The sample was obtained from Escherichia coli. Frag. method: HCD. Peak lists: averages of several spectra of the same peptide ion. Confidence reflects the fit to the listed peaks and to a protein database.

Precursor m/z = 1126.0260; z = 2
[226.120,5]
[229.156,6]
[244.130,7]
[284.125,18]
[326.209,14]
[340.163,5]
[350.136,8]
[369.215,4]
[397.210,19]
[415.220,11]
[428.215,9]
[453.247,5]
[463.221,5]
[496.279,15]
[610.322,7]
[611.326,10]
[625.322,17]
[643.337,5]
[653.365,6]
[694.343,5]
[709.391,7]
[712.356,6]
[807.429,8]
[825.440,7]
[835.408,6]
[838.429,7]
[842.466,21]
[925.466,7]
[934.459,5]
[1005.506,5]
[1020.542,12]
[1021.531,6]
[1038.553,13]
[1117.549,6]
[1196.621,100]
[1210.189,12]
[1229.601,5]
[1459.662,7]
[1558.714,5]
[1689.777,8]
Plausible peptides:
1. YDALVMVDDSHAVGFVGENGR (0.90)
Mods: none; Monoisotopic mass: 2250.0375 Da; Species: Escherichia coli; Order not fixed by the main ion series: Y1-A3, S10-H11, G14-R21
Fragment ions:
- b3, 350.136
- b4, 463.221
- y8, 835.408
- y9, 934.459
- y10, 1005.506
- y12, 1229.601
- y14, 1459.662
- y15, 1558.714
- y16, 1689.777